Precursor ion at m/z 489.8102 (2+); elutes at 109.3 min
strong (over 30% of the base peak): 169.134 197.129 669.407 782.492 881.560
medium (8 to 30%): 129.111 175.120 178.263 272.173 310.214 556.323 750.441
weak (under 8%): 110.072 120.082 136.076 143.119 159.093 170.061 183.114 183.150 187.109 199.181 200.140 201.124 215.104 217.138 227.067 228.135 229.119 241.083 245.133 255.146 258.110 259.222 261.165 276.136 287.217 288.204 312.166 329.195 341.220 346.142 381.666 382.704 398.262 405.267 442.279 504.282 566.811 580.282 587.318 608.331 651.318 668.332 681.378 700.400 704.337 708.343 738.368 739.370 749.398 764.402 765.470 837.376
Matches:
1) PVLLNLGPR	0.99
Calculated monoisotopic mass: 977.6022 Da
Cleavages seen: 8 of 8
Neutral mass: 977.606 Da
Peak identities: 169.134 a2, 175.120 y1, 197.129 b2, 200.140 LN-CO internal, 228.135 LN internal, 255.146 y2-NH3, 272.173 y2, 310.214 b3, 312.166 y3-NH3, 329.195 y3, 341.220 LLN internal, 442.279 y4, 556.323 y5, 669.407 y6, 765.470 y7-NH3, 782.492 y7, 881.560 y8

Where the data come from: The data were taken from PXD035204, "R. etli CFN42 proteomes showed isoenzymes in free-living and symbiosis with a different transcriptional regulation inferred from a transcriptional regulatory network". The biological source of the sample is Rhizobium etli CFN 42. Recorded for this sample: strain: CFN42; material: bacteroids from root nodules; setting: symbiosis with Phaseolus vulgaris; time: 18 days post-inoculation. Proteins were digested with trypsin. Instrument used: LTQ. Fragmentation used: HCD.